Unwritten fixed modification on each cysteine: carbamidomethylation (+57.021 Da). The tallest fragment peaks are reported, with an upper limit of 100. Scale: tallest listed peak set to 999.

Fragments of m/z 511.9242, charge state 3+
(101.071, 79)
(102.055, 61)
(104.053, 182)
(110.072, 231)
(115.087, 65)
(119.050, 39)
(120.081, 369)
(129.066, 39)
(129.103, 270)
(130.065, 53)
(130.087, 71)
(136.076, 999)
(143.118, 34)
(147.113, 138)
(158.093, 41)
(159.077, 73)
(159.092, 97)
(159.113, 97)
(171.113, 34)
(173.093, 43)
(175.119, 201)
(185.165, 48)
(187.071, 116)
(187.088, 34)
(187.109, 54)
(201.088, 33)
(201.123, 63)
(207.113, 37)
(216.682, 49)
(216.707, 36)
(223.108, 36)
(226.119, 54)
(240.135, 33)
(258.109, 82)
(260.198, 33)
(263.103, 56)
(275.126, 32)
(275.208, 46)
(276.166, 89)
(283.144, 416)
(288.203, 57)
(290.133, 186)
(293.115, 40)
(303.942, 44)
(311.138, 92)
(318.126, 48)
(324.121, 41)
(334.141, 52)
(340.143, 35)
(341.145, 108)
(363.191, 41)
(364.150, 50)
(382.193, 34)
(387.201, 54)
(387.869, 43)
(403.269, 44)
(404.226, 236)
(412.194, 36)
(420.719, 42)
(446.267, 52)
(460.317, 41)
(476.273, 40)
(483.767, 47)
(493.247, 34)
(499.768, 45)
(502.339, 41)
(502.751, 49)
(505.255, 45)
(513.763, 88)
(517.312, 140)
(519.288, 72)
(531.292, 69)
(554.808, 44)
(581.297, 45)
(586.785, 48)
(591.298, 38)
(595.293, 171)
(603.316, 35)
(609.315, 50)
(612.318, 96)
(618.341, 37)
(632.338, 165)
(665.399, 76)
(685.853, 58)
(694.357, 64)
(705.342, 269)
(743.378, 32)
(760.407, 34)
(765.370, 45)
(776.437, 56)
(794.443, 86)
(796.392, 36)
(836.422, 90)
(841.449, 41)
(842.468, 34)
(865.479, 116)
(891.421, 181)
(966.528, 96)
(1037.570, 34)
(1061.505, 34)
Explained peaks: 147.113: y1 +K, 275.208: y2 +K, 403.269: y3 +Q, 502.339: y4 +V, 665.399: y5 +Y, 794.443: y6 +E, 865.479: y7 +A, 966.528: y8 +T, 483.767: y8^2, 1037.570: y9 +A, 519.288: y9^2, 554.808: y10^2 +A, 612.318: y11^2 +D, 685.853: y12^2 +F, 311.138: b2 +YF, 129.103: y1-H2O, 130.087: y1-NH3, 776.437: y6-H2O, 603.316: y11-H2O^2, 283.144: a2, 258.109: int DAA, 334.141: int FDA, 364.150: int AEY, 101.071: imm(Q), 102.055: imm(E), 120.081: imm(F), 136.076: imm(Y)
Hits:
1) YFDAATAEYVQKK [secure]
PTMs: none; Elemental formula: C71H104N16O22; Calculated mass: 1532.7511 Da; Explained intensity: 42%; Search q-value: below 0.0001; Species: Mus musculus
Apparently also in the isolation window: MWNDLSEK, 2+, precursor 511.74. Ions: 318.126: b2, 363.191: y3, 476.273: y4, 591.298: y5, 705.342: y6, 891.421: y7

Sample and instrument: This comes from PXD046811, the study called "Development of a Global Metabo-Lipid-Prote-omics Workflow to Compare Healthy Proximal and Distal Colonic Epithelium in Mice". Sampled organism(s): Mus musculus. Conditions of this sample: genotype: wild type; health: healthy. Proteolysis was carried out with trypsin. Peptides were fragmented with HCD and the spectra were recorded on Q Exactive HF-X.